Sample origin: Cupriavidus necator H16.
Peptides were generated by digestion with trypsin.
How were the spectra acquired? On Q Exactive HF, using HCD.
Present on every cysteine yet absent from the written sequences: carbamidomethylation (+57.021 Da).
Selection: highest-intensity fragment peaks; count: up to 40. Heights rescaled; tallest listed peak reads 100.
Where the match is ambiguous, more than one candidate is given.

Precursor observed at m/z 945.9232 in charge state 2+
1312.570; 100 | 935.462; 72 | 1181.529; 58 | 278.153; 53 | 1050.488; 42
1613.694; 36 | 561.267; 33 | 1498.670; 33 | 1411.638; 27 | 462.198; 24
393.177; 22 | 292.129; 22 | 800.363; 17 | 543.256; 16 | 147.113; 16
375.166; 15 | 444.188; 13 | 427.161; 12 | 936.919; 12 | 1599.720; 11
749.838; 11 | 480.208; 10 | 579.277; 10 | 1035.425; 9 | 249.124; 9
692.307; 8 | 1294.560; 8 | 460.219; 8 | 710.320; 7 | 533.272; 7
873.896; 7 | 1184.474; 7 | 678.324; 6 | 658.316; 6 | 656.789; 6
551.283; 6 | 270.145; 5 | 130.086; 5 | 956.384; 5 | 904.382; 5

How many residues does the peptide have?
Its length is 17 residues.

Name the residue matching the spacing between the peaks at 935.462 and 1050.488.
The step is 115.026; aspartate (D) has residue mass 115.027 and matches it.

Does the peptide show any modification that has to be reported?
Modifications to report: none.

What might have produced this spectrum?
- SGFTSVMMDGSLREDMK	confident, 99%

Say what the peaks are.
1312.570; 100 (y11) | 935.462; 72 (y8) | 1181.529; 58 (y10) | 278.153; 53 (y2) | 1050.488; 42 (y9)
1613.694; 36 (b15) | 561.267; 33 (b6-H2O) | 1498.670; 33 (b14) | 1411.638; 27 (y12) | 462.198; 24 (b5-H2O)
393.177; 22 (b4) | 292.129; 22 (b3) | 800.363; 17 (y14^2) | 543.256; 16 (?) | 147.113; 16 (y1)
375.166; 15 (b4-H2O) | 444.188; 13 (?) | 427.161; 12 (?) | 936.919; 12 (p-H2O^2) | 1599.720; 11 (y14)
749.838; 11 (b14^2) | 480.208; 10 (b5) | 579.277; 10 (b6) | 1035.425; 9 (?) | 249.124; 9 (internal-FT)
692.307; 8 (b7-H2O) | 1294.560; 8 (y11-H2O) | 460.219; 8 (?) | 710.320; 7 (b7) | 533.272; 7 (?)
873.896; 7 (y15^2) | 1184.474; 7 (?) | 678.324; 6 (y5) | 658.316; 6 (?) | 656.789; 6 (y11^2)
551.283; 6 (a6) | 270.145; 5 (?) | 130.086; 5 (y1-NH3) | 956.384; 5 (b9) | 904.382; 5 (?)

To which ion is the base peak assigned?
Ion: y11. m/z: 1312.570. Corresponds to the last 11 residues (MMDGSLREDMK), charge 1+.

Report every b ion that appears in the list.
b3, b4, b5, b6, b7, b9, b14 and b15.

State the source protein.
Fructose-bisphosphate aldolase, chromosomal (cbbAC, Q59100), residues 97 to 113; it is shared, with other genes numbering 1.